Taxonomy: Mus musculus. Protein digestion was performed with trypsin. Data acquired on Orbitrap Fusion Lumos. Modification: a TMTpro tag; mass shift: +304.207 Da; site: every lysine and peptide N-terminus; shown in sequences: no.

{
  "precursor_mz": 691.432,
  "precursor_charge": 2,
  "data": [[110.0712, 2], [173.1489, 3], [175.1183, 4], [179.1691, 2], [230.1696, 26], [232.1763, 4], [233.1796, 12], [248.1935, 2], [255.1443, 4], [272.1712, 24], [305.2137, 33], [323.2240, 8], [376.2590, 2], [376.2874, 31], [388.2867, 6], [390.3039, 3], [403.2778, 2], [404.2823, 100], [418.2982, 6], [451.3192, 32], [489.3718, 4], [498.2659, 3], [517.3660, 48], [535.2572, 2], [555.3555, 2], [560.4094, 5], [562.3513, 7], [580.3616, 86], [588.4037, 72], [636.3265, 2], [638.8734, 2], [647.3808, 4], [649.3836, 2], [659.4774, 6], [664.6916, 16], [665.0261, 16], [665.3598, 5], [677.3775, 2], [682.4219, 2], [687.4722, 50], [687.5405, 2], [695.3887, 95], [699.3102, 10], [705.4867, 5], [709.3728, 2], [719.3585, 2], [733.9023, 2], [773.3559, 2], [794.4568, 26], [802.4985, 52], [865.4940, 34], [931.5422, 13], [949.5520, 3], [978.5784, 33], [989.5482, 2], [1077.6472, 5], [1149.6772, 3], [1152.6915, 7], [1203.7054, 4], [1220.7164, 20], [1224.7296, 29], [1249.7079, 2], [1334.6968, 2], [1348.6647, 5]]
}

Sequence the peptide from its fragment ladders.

The precursor appears at m/z 691.432 with charge 2+; its neutral mass is 1380.849 Da.

y ladder as read from the C-terminus, with water plus a proton (19.018) as the base:
y1 451.3192: +432.3014 = K(+304.21)
y2 580.3616: +129.0424 = E
y3 695.3887: +115.0271 = possibly D
y4 794.4568: +99.0681 = V
y5 865.4940: +71.0372 = A
y6 978.5784: +113.0844 = L/I
Remainder from the last y ion to MH+: 403.28 = V with the terminal +304.21

b series read N-terminus first; origin at a proton (1.007):
b1 404.2823: +403.2750 = V with the terminal +304.21
b2 517.3660: +113.0837 = L/I
b3 588.4037: +71.0377 = A
b4 687.4722: +99.0685 = V
b5 802.4985: +115.0263 = possibly D
b6 931.5422: +129.0437 = E
Beyond the last b ion, up to the whole peptide (MH+, less water): 432.30 = K(+304.21)

So far the sequence reads VLAV<gap 115.0263>EK, with masses in place of the unread parts. I and L are not distinguished.

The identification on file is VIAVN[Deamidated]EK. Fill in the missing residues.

115.0263: N[Deamidated], 115.027 by calculation
The peptide's calculated mass is 1380.847 Da.

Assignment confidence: 0.99
Labelled peaks:
b_1	404.2823
y_3	695.3887
y_2	580.3616
b_3	588.4037
b_5	802.4985
b_4	687.4722
b_2	517.3660
y_5	865.4940
whole tag	305.2137
y_6	978.5784
y_1	451.3192
a_1	376.2874
y_4	794.4568
b_6	931.5422
y_2-H2O	562.3513
a_4	659.4774
a_3	560.4094
a_2	489.3718
precursor-H2O^2+	682.4219
y_3-H2O	677.3775